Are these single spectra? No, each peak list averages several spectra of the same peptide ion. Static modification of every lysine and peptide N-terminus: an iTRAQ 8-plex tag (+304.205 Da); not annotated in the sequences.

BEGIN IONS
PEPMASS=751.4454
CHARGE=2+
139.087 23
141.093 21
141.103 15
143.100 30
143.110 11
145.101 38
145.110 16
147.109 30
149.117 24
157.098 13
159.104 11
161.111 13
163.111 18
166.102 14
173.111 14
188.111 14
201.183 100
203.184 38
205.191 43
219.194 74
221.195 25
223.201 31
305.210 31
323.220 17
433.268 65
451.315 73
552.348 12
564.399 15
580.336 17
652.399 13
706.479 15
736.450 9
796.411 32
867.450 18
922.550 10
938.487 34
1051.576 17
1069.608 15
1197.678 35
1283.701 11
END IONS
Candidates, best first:
#1 QFTDAAIK, probability 0.99
Mods: only the fixed ones
Elemental formula: C54[13C]14H112N16[15N]2O19
Cleavages seen: 6 of 7
Source protein: Superoxide dismutase [Fe] (sodB, P0AGD3)
Position in protein: 110-117
Protein's organism: Escherichia coli
Stretches of unproven order: T3-D4
Explained peaks: 451.315 [y1]; 433.268 [b1]; 938.487 [b6]; 796.411 [b4]; 305.210 [whole tag]; 867.450 [b5]; 1051.576 [b7]; 580.336 [b2]; 706.479 [y4]; 564.399 [y2]; 1069.608 [y7]; 552.348 [a2]; 922.550 [y6]

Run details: The sample analysed here came from Escherichia coli. The experiment used HCD for fragmentation.